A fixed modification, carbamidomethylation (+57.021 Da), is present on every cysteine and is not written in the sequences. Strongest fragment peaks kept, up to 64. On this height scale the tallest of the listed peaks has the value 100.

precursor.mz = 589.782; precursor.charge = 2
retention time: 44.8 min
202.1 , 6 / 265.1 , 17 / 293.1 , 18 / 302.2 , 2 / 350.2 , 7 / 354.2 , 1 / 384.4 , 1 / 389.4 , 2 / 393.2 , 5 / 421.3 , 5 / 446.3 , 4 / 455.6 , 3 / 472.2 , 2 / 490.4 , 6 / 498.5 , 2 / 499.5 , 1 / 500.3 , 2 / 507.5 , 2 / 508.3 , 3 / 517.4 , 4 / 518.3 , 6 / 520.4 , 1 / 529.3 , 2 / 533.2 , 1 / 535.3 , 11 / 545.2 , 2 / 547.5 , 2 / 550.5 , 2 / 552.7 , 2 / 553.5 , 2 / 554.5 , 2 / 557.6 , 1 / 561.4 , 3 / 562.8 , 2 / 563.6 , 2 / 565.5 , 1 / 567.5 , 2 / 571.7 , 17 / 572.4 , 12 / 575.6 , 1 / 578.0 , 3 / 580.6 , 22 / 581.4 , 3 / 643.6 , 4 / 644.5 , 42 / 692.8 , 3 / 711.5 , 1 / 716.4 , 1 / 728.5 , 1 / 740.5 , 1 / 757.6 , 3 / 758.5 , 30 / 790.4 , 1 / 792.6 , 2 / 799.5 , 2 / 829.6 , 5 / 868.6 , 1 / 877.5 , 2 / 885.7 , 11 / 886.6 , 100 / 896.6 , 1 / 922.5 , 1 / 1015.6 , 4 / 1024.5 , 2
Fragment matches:
265.1,a2 or y5-H2O++
293.1,b2
350.2,b3
421.3,b4
446.3,y4
508.3,y10++
517.4,b5-H2O
518.3,b5-NH3
535.3,b5
580.6,prec-H2O++
644.5,y6
758.5,y7
829.6,y8
886.6,y9
1015.6,y10
Putative peptide: YEGANPTGSFK(+8.01)
Match probability: 0.99
Lower-ranked matches: -
Modified residues: a heavy SILAC label on K11; Explained intensity: 67%; Cleavages seen: 6 of 10; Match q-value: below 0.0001; Protein's organism: Staphylococcus aureus; Order not shown by the fragments: P6-T7, G8-K11

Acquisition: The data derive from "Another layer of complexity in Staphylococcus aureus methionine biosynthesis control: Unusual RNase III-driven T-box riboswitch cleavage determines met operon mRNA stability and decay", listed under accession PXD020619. The sample derives from Staphylococcus aureus subsp. aureus str. Newman. Enzymatic digestion was performed using trypsin. Ions fragmented via CID. The fragment scans are low resolution (about ±0.5 m/z).